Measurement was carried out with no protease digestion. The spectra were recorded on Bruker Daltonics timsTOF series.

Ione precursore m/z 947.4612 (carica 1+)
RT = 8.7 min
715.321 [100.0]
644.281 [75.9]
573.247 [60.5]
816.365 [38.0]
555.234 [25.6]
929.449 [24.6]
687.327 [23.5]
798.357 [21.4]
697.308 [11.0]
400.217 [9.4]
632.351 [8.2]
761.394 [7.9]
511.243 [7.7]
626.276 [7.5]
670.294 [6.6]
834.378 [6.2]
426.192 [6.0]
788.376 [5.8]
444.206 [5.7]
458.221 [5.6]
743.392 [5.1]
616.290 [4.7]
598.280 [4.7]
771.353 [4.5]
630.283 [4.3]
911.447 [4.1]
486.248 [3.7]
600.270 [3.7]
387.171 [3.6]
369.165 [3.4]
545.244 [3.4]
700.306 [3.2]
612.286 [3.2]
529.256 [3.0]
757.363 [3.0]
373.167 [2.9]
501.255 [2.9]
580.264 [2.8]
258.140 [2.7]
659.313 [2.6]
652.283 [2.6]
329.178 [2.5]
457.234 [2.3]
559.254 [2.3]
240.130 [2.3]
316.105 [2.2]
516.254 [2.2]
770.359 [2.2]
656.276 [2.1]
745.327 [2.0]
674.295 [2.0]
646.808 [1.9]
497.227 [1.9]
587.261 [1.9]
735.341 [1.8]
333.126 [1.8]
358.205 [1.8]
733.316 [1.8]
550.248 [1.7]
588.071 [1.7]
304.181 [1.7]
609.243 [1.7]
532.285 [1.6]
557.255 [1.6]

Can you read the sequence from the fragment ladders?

Precursor record: m/z 947.4612 | charge 1+ | neutral mass 946.454 Da.

y series, read from the C-terminus, starting from water plus a proton (19.018):
y(n) 304.181: +285.163 = a gap consistent with E + R, or V + W
y(n) 632.351: +328.170 = an unresolved gap
y(n) 761.394: +129.043 = E
Difference between MH+ and the last y ion: 186.07 = a gap consistent with W, or A + D, or E + G

The b ladder begins at 1.007 (a proton) and is read from the N-terminus:
b(n) 316.105: +315.098 = an unresolved gap
b(n) 444.206: +128.101 = K
b(n) 573.247: +129.041 = E
b(n) 644.281: +71.034 = A
b(n) 715.321: +71.040 = A
b(n) 816.365: +101.044 = T
The last b ion falls 113.09 short of MH+ minus water, which corresponds to L/I

So far the sequence reads <gap 186.07>EKEAATL, with masses in place of the unread parts. Leu and Ile weigh the same, so both are written L.

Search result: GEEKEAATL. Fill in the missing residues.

186.07: GE, 186.064 by calculation
Total: 946.461 Da calculated, 946.454 Da from the precursor.

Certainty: secure, 99%
Peak labels: internal EK-H2O 240.130, internal EK 258.140, y3 304.181, b3 316.105, internal KEA 329.178, internal EAAT 373.167, internal KEAA 400.217, b4-H2O 426.192, b4 444.206, internal EKEA 458.221, y5-H2O 486.248, a5 545.244, b5-H2O 555.234, b5 573.247, a6 616.290, b6-H2O 626.276, y6 632.351, b6 644.281, a7 687.327, b7-H2O 697.308, b7 715.321, y7-H2O 743.392, y7 761.394, a8 788.376, b8-H2O 798.357, b8 816.365, p-H2O 929.449